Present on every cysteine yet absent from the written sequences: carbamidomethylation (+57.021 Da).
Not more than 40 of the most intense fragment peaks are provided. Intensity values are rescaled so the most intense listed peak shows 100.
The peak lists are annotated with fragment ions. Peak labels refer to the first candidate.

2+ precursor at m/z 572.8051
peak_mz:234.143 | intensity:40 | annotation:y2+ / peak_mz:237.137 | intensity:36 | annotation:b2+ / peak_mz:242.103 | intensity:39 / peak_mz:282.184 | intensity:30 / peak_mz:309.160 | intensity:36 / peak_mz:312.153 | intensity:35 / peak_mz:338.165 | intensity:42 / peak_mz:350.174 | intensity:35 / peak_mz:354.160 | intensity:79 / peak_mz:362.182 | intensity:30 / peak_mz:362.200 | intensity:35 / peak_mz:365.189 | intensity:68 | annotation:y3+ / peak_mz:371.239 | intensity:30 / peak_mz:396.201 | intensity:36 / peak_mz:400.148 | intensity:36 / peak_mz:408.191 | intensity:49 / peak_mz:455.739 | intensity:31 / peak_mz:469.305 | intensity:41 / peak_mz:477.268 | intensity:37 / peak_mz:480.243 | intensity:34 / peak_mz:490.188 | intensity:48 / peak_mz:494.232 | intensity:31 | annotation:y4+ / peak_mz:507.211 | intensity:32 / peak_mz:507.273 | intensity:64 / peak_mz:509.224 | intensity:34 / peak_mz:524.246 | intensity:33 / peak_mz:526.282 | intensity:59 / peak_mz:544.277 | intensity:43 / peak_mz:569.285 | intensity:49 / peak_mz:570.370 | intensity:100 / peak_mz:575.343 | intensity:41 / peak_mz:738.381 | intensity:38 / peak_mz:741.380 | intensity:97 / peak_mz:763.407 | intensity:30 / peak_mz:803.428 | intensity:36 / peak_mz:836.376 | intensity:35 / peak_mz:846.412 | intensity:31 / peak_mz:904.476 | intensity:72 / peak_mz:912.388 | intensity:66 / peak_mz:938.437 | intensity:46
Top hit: HVTLVTEMSK 0.90
Modifications: none | Molecular formula: C49H85N13O16S | Share of listed intensity explained: 10% | Cleavages seen: 4 of 9 | Source protein: Vacuolar protein sorting-associated protein 45 homolog (VPS45, O49048) | Protein's organism: Arabidopsis thaliana | Observed mass: 1143.596 Da | Order not fixed by the main ion series: H1-V2, T3-T6, S9-K10

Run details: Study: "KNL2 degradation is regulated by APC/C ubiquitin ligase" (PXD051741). The material is from Arabidopsis thaliana. Sample details: extract: IgG bead affinity purification, in-gel tryptic digest. Cleavage enzyme: trypsin. Instrument = maXis.